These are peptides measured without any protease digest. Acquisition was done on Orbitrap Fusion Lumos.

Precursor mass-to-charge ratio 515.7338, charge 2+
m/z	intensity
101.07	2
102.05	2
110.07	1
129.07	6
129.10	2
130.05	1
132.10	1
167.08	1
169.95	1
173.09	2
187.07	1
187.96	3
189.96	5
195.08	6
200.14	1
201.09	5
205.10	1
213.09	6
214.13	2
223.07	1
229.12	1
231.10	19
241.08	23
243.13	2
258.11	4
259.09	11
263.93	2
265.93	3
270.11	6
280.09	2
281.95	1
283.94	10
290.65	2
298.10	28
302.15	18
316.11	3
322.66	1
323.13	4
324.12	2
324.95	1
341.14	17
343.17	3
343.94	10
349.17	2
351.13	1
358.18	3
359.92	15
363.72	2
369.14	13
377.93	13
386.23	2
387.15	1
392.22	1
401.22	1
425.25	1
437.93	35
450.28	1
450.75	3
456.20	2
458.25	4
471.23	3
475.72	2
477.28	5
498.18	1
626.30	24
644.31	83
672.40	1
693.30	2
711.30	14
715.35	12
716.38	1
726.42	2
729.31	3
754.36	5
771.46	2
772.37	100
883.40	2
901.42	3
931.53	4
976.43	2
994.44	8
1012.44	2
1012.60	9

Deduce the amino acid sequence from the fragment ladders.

From precursor m/z 515.7338 and charge 2+, the neutral mass comes to 1029.453 Da.

From the C-terminus, the y series, with water plus one proton (19.018) as its origin:
y1 205.10: +186.08 = W
y2 302.15: +97.05 = P
y3 458.25: +156.10 = R
y? 644.31: +186.06 = possibly W, or A + D, or E + G (order not shown)
y? 715.35: +71.04 = A
y? 772.37: +57.02 = G
y? 901.42: +129.05 = E
Subtract the last y ion from the whole peptide (MH+): 129.04 = E

From the N-terminus, the b series, with one proton (1.007) as its origin:
b2 259.09: +258.08 = a mass that would fit E + E
b3 316.11: +57.02 = G
b4 387.15: +71.04 = A
b? 729.31: +342.16 = an open gap
Delta (MH+ - H2O - last b): 283.14 = possibly P + W (order not shown)

Sequence with mass gaps: EEGA[186.06]RPW.

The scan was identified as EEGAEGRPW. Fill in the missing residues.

- EG: calculated 186.064, observed 186.06
Total: 1029.452 Da calculated, 1029.453 Da from the precursor.

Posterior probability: 99%
Interpreted peaks: y1+ (205.10), y2+ (302.15), y3+ (458.25), y5+ (644.31), y5++ (322.66), y6+ (715.35), y6++ (358.18), y7+ (772.37), y8+ (901.42), b2+ (259.09), b3+ (316.11), b4+ (387.15), b7+ (729.31), y5-H2O+ (626.30), y6-H2O++ (349.17), y7-H2O+ (754.36), y8-H2O+ (883.40), b2-H2O+ (241.08), b3-H2O+ (298.10), b4-H2O+ (369.14), b5-H2O+ (498.18), b7-H2O+ (711.30), a1+ (102.05), a2+ (231.10), internal GA-CO (101.07), internal GA (129.07), internal AE-CO (173.09), internal EG (187.07), internal AE (201.09), internal GR (214.13), internal EGA (258.11), internal EGR (343.17)